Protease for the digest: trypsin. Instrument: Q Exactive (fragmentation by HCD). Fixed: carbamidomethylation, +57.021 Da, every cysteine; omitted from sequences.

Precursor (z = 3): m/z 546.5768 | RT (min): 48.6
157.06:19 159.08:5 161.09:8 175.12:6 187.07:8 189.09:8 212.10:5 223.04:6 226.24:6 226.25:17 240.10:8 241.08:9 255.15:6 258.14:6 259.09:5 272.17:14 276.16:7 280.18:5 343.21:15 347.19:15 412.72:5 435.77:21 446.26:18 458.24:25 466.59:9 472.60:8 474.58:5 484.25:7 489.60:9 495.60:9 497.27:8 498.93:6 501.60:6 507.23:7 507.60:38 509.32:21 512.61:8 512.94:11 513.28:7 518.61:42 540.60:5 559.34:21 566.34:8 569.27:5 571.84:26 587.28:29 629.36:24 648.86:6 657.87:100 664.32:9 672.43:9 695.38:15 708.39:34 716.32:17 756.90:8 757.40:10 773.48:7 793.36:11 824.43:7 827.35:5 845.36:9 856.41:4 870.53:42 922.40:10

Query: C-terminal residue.
Arginine, symbol R.

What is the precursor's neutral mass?
Evaluating 3 × (m/z − 1.00728) gives 1636.709 Da.

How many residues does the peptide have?
Residue count: 14.

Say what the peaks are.
y1 +R 175.12
y2 +P 272.17
y3 +A 343.21
y4 +D 458.24
y5 +E 587.28
y6 +E 716.32
y7 +E 845.36
b6 664.32
b7 +E 793.36
b8 +E 922.40
y2-NH3 255.15
y5-H2O 569.27
y7-H2O 827.35
b5-H3PO4 509.32
b6-H3PO4 566.34
b7-H3PO4 695.38
b8-H3PO4 824.43
b8-H3PO4(2+) 412.72

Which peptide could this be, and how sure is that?
GRLS[+79.9663]IGEEEEDAPR
Estimated probability: 99%
Not ruled out: none in contention